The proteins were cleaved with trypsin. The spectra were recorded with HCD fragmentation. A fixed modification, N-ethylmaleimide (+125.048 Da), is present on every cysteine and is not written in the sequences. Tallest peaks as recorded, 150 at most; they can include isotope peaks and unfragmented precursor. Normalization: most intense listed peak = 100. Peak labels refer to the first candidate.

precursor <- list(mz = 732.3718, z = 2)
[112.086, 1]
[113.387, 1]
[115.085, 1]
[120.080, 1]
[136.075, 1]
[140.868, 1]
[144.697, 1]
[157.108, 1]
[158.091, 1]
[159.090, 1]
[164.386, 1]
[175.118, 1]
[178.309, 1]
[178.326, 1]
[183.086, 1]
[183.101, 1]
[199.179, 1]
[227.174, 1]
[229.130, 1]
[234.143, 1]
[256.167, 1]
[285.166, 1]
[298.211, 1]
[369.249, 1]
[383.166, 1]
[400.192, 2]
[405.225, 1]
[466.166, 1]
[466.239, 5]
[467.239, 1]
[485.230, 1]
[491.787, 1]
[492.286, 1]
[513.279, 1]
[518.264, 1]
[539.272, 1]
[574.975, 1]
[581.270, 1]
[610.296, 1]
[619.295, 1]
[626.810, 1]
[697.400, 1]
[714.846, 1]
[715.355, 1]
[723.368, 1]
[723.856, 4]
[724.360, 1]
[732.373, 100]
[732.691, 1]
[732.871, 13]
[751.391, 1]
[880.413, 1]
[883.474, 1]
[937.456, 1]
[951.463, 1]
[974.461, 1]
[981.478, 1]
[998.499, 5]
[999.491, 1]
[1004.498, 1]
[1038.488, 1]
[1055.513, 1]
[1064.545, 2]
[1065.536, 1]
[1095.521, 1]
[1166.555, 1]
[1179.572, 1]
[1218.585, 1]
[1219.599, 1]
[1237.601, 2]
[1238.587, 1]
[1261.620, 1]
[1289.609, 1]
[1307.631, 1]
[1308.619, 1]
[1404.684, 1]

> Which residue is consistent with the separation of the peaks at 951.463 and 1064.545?
Gap 113.082: leucine or isoleucine (L/I), residue mass 113.084.

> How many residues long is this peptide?
Residues: 12.

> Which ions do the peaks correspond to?
732.373 [parent^2+] | 732.871 [parent^2+ M+1] | 466.239 [y4] | 998.499 [b8] | 723.856 [parent-NH3^2+] | 1064.545 [y9] | 400.192 [b3] | 175.118 [y1] | 723.368 [parent-H2O^2+] | 1307.631 [y11] | 298.211 [int(LAL)] | 1289.609 [b11] | 724.360 [parent-NH3^2+ M+1] | 157.108 [y1-H2O] | 1055.513 [b9] | 981.478 [b8-NH3] | 136.075 [immonium Y] | 1218.585 [b10] | 697.400 [b6] | 229.130 [y2-NH3] | 467.239 [y4 M+1] | 383.166 [b3-NH3] | 1038.488 [b9-NH3] | 951.463 [y8] | 158.091 [y1-NH3] | 285.166 [b2] | 1179.572 [y10] | 513.279 [b4] | 1261.620 [a11] | 883.474 [b7] | 1219.599 [b10 M+1] | 581.270 [y5] | 159.090 [immonium W] | 112.086 [immonium R-NH3]

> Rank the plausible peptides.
{"RQDLALWDGYAR": "firm"}

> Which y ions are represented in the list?
y1, y4, y5, y8, y9, y10 and y11.

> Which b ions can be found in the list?
b2, b3, b4, b6, b7, b8, b9, b10 and b11.